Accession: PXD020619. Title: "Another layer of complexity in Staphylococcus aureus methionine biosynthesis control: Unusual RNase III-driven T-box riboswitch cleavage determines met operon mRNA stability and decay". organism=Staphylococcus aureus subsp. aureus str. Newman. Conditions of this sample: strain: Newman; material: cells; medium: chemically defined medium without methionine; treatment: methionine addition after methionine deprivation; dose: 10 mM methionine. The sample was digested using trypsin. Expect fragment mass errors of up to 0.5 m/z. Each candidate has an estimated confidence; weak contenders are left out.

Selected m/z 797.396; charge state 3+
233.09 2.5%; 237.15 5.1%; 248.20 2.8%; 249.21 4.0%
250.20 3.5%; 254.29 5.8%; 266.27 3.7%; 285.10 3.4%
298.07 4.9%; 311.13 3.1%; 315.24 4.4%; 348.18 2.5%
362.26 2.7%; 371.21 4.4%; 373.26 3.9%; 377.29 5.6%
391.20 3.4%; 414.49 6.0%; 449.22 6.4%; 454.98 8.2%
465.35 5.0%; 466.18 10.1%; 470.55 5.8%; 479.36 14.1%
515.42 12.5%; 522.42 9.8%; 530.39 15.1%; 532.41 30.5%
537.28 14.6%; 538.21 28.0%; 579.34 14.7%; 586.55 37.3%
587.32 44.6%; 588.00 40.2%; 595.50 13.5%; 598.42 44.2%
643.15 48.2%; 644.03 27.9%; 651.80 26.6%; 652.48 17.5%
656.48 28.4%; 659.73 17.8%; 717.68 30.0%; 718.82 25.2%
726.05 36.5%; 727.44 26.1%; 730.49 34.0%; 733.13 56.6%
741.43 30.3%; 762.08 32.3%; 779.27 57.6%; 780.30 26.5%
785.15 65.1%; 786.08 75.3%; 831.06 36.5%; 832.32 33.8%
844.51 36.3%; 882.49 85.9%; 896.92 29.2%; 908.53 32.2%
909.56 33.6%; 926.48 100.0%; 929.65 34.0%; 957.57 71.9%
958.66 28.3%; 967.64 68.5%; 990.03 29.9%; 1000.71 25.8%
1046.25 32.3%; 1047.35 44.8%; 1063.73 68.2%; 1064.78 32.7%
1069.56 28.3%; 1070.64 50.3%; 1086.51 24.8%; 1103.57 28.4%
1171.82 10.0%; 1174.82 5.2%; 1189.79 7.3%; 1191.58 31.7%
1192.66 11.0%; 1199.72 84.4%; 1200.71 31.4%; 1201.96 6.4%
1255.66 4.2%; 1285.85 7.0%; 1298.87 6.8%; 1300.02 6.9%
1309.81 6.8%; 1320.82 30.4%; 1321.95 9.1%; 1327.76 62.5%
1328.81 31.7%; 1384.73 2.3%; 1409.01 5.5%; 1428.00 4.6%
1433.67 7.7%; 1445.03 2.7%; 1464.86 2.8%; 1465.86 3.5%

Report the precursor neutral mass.
2389.166 Da, found by subtracting 1.00728 from the m/z and multiplying the difference by 3.

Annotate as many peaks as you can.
{"598.42": "y4", "727.44": "y5", "926.48": "y7", "1063.73": "y8", "1191.58": "y9", "1320.82": "y10", "1433.67": "y11", "717.68": "y11²⁺", "831.06": "y13²⁺", "254.29": "b2", "530.39": "b4", "730.49": "b6", "844.51": "b7", "957.57": "b8", "479.36": "b8²⁺", "1070.64": "b9", "1199.72": "b10", "1327.76": "b11", "1464.86": "b12", "733.13": "b12²⁺", "832.32": "b14²⁺", "896.92": "b15²⁺", "1047.35": "b17²⁺", "1103.57": "b18²⁺", "237.15": "b2-NH3", "1309.81": "b11-H2O", "373.26": "a3", "958.66": "b8+i", "1064.78": "y8+i", "1192.66": "y9+i", "1200.71": "b10+i", "1321.95": "y10+i", "1328.81": "b11+i"}

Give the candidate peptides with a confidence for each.
  SR[Label:13C(6)15N(4)]FEAENLIEQHQAENWLR[Label:13C(6)15N(4)], high, 99%

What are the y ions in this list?
y4, y5, y7, y8, y9, y10, y11 and y13.

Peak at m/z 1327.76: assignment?
That's b11 at m/z 1327.76, in other words the first 11 residues (SRFEAENLIEQ), charge 1+.